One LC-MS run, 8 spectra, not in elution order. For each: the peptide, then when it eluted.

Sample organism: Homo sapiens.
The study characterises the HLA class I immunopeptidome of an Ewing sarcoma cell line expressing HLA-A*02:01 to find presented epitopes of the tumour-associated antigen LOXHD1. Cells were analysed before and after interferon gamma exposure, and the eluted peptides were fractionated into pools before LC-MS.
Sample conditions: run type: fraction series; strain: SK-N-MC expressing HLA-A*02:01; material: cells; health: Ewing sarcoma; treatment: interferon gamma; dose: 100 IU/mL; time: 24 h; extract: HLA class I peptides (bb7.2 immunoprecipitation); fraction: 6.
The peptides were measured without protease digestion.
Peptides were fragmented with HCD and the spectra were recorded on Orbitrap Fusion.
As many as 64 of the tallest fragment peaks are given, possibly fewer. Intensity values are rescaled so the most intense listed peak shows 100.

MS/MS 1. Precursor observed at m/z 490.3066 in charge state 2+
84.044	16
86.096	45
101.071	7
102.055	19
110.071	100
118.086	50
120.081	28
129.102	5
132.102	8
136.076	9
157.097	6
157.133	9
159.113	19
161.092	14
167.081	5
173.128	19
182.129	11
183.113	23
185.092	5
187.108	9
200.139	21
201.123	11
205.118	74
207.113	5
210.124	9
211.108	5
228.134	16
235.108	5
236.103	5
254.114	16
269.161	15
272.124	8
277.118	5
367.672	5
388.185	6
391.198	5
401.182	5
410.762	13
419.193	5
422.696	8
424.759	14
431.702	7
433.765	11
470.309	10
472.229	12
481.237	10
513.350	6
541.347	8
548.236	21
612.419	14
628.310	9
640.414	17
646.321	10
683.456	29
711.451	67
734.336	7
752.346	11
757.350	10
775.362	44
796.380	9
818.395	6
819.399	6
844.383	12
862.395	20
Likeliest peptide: SLLRAVAHL 99%
Annotated peaks: 110.071: immonium H; 711.451: b7; 86.096: immonium L/I; 683.456: a7; 183.113: b2-H2O; 173.128: a2; 640.414: b6; 269.161: y2; 424.759: b8++; 612.419: a6; 201.123: b2; 470.309: b4; 132.102: y1; 541.347: b5; 513.350: a5
tR = 61.2 min

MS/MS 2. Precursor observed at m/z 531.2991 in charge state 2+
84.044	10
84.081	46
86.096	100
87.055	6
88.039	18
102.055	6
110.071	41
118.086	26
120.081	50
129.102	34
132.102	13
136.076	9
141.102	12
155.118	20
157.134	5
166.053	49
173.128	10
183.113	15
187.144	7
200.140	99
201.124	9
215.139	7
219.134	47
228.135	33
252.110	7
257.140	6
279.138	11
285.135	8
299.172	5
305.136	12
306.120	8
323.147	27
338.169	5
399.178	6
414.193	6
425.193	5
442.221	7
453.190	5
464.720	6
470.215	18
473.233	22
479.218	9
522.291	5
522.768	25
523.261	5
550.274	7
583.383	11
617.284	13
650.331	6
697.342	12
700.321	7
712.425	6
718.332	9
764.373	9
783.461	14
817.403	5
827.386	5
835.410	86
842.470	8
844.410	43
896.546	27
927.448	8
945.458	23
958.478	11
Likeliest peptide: KLIDIEALM[+15.9949] 85%; VLKELEALM[+15.9949] 15%
More than one peptide fits the precursor and some of the fragments.
Annotated peaks (first sequence): 86.096: immonium L/I; 166.053: y1; 84.081: immonium K-NH3; 896.546: b8; 88.039: immonium D; 783.461: b7; 583.383: b5; 279.138: y2; 84.044: immonium E-H2O; 479.218: y4; 215.139: y2-CH4SO; 712.425: b6; 102.055: immonium E; 522.291: p-H2O++
Probably mixed in: NIANHFFTV/2 at m/z 531.77, with 118.086: y1; 219.134: y2; 228.135: b2; 299.172: b3; 550.274: b5; 650.331: y5; 697.342: b6; 764.373: y6; 835.410: y7; 844.410: b7; 945.458: b8
tR = 73.4 min

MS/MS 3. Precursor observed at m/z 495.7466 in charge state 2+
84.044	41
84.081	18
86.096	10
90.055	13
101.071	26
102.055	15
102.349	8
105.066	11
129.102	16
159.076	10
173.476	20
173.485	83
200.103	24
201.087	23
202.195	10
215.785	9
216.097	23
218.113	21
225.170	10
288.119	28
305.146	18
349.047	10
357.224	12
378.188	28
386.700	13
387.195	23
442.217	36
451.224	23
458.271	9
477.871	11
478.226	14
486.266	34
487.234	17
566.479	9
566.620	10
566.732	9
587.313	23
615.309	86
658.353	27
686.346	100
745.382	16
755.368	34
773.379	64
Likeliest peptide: RLSEEASQA 99%
Annotated peaks: 686.346: b6; 615.309: b5; 773.379: b7; 84.044: immonium E-H2O; 442.217: b8-H2O++; 755.368: b7-H2O; 486.266: b4; 288.119: y3-NH3; 378.188: b7-H2O++; 658.353: a6; 101.071: immonium Q; 200.103: y2-H2O; 216.097: SQ internal; 587.313: a5; 451.224: b8++; 201.087: y2-NH3; 387.195: b7++; 218.113: y2; 305.146: y3; 487.234: p-NH3++; 745.382: a7; 102.055: immonium E; 90.055: y1; 357.224: b3; 86.096: immonium L/I; 159.076: AS internal; 458.271: a4
tR = 22.9 min

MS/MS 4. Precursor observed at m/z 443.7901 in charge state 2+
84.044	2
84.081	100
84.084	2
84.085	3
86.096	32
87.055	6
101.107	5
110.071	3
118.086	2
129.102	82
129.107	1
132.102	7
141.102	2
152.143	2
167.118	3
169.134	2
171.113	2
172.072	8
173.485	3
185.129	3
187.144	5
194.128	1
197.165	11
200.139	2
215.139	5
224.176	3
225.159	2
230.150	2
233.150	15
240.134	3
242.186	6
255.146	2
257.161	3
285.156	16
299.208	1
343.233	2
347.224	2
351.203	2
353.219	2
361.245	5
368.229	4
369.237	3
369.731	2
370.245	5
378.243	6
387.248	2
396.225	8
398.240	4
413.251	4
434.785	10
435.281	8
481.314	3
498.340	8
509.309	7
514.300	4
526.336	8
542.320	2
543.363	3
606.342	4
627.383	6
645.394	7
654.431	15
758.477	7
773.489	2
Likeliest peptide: KLGNIKTL 99%
Annotated peaks: 84.081: immonium K-NH3; 86.096: immonium L/I; 285.156: LGN internal; 233.150: y2; 654.431: b6; 434.785: p-H2O++; 396.225: b4-NH3; 526.336: b5; 435.281: p-NH3++; 498.340: a5; 509.309: b5-NH3; 645.394: y6; 758.477: y7; 132.102: y1; 87.055: immonium N; 242.186: b2; 627.383: y6-H2O; 378.243: b7++; 361.245: y3; 215.139: y2-H2O; 101.107: a1; 413.251: b4; 398.240: LGNI internal; 224.176: b2-H2O; 369.237: b7-H2O++; 343.233: y3-H2O; 369.731: b7-NH3++; 225.159: b2-NH3; 299.208: b3
tR = 35.4 min

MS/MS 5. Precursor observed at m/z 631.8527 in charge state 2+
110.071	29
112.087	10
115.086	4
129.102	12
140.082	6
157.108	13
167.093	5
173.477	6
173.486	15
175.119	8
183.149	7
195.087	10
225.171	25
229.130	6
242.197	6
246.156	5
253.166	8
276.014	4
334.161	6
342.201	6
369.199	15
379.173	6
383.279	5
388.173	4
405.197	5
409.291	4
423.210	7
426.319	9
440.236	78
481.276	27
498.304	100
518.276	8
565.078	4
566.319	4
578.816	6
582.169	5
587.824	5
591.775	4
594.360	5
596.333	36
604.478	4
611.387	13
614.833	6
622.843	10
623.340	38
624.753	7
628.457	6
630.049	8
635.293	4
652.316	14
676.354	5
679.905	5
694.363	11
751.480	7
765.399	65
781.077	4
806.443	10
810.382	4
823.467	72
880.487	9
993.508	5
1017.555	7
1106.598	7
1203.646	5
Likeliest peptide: RILDIPDGHRA 99%
Annotated peaks: 498.304: b4; 440.236: y4; 823.467: b7; 765.399: y7; 623.340: p-NH3++; 110.071: immonium H; 481.276: b4-NH3; 652.316: y6; 611.387: b5; 806.443: b7-NH3; 112.087: immonium R-NH3; 195.087: GH internal; 622.843: p-H2O++; 880.487: b8; 253.166: b2-NH3; 1106.598: y10; 423.210: y4-NH3; 1017.555: b9; 229.130: y2-NH3; 242.197: a2; 578.816: b10-NH3++; 342.201: ILD internal; 993.508: y9; 594.360: b5-NH3; 167.093: GH-CO internal; 383.279: b3; 246.156: y2; 635.293: y6-NH3
tR = 41.6 min

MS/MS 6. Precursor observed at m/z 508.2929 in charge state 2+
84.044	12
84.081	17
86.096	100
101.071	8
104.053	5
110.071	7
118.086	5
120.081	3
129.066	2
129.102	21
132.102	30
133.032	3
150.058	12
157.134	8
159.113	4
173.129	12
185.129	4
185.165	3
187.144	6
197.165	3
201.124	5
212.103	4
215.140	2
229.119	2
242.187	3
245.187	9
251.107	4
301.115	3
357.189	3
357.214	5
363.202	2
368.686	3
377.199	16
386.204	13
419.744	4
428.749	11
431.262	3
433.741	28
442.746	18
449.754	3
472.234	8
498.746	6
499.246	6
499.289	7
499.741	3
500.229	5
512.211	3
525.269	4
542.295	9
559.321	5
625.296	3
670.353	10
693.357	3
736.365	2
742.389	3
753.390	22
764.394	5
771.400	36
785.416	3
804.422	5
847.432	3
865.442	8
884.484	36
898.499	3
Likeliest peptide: KIDGQQTII 99%
Annotated peaks: 86.096: immonium L/I; 884.484: b8; 771.400: b7; 132.102: y1; 433.741: b8-H2O++; 753.390: b7-H2O; 442.746: b8++; 84.081: immonium K-NH3; 377.199: b7-H2O++; 386.204: b7++; 84.044: immonium Q-NH3; 670.353: b6; 542.295: b5; 245.187: y2; 101.071: immonium Q; 499.289: p-H2O++; 187.144: TI-CO internal; 357.214: b3; 201.124: ID-CO internal; 525.269: b5-NH3; 301.115: DGQ internal; 242.187: b2; 215.140: TI internal; 229.119: ID internal
tR = 45.4 min

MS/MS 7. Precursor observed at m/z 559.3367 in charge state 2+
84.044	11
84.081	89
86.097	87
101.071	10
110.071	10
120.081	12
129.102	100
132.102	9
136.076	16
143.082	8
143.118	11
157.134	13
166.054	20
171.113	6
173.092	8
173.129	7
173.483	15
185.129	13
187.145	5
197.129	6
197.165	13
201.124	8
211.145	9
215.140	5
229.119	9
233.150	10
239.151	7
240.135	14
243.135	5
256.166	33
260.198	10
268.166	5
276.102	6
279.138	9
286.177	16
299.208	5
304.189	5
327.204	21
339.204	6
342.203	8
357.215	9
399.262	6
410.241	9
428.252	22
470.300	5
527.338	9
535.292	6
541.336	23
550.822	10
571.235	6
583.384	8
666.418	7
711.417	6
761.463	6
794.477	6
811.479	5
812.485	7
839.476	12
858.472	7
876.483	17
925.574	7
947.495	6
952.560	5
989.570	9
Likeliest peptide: KLDLLM[+15.9949]QKI 99%
Annotated peaks: 84.081: immonium K-NH3; 86.097: immonium L/I; 876.483: y7; 84.044: immonium Q-NH3; 260.198: y2; 550.822: p-NH3++; 101.071: immonium Q; 527.338: p-CH4SO++; 989.570: y8; 357.215: b3; 132.102: y1; 342.203: LDL internal; 583.384: b5; 666.418: b6-CH4SO; 925.574: y8-CH4SO; 812.485: y7-CH4SO; 858.472: b7; 794.477: b7-CH4SO; 339.204: b3-H2O; 535.292: y4; 761.463: y6; 470.300: b4
tR = 56.6 min

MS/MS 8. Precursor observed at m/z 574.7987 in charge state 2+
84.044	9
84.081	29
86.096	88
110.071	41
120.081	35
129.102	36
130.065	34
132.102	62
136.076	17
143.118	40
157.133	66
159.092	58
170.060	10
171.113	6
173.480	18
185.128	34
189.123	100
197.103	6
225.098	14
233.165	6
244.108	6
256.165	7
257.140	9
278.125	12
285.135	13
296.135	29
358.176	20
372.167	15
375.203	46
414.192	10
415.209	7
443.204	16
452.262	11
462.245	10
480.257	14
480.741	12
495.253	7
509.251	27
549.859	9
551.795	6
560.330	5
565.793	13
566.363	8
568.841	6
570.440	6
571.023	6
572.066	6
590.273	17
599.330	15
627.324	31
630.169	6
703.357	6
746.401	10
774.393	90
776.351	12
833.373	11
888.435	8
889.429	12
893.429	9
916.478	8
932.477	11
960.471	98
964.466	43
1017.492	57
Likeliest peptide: ALASHFFWGL 99%
Annotated peaks: 189.123: y2; 960.471: b8; 774.393: b7; 86.096: immonium L/I; 157.133: a2; 132.102: y1; 159.092: immonium W; 1017.492: b9; 375.203: y3; 964.466: y8; 110.071: immonium H; 120.081: immonium F; 185.128: b2; 627.324: b6; 296.135: ASH internal; 509.251: b9++; 443.204: ASHF internal; 599.330: a6; 372.167: SHF internal; 225.098: SH internal; 480.257: b5; 285.135: HF internal; 565.793: p-H2O++; 480.741: b8++; 278.125: ASH-H2O internal; 932.477: a8; 452.262: a5; 462.245: b5-H2O; 746.401: a7; 257.140: HF-CO internal; 893.429: y7; 256.165: b3; 171.113: y2-H2O; 244.108: WG internal; 197.103: SH-CO internal
tR = 97.3 min